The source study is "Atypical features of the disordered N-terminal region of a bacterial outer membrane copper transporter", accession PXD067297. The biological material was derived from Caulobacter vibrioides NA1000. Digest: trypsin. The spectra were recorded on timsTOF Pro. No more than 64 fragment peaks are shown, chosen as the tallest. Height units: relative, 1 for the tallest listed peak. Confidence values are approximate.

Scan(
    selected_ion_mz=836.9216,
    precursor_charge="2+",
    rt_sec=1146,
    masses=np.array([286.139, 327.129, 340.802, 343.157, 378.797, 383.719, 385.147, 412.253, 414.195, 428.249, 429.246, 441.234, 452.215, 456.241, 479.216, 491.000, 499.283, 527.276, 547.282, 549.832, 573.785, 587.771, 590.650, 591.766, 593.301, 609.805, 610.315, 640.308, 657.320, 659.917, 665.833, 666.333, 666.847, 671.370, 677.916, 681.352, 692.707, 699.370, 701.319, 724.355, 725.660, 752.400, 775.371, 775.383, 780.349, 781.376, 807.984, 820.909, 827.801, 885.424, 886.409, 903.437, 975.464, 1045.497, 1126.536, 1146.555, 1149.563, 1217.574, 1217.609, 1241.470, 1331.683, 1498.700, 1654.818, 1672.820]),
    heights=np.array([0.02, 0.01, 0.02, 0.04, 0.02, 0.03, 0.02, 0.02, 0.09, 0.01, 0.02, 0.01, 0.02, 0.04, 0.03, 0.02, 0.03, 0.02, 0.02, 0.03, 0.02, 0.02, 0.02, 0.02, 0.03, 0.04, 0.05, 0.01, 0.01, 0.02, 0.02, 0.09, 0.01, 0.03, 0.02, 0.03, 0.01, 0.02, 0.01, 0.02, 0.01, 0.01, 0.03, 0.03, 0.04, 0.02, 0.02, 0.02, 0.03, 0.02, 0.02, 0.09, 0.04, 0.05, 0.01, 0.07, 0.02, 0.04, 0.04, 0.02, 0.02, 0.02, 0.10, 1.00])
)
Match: IGGDIATAAQGGNDEKR
ID confidence: probable
Elemental formula: C67H113N23O27 | Calculated monoisotopic mass: 1671.8176 Da | Share of listed intensity explained: 65% | Cleavages seen: 9 of 16 | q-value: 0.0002 | From protein: Replicative DNA helicase (CCNA_01737, A0A0H3C7A8) | Location: 135-151 | Order not shown by the fragments: I1-D4, G11-N13, D14-K16
Fragment assignments: {"int GDI": 286.139, "b4+": 343.157, "a5+": 428.249, "y8++": 452.215, "b5+": 456.241, "y9-NH3++": 479.216, "a6+": 499.283, "b6+": 527.276, "y4+": 547.282, "y11++": 573.785, "b7-H2O+": 610.315, "y13-NH3++": 657.320, "y13++": 665.833, "a8+": 671.370, "b8-H2O+": 681.352, "b8+": 699.370, "y6-NH3+": 701.319, "b9-H2O+": 752.400, "y7+": 775.371, "y8-H2O+": 885.424, "y8-NH3+": 886.409, "y8+": 903.437, "y10+": 1045.497, "b13+": 1126.536, "y11+": 1146.555, "y12+": 1217.574, "b16+": 1498.700, "precursor+": 1672.820}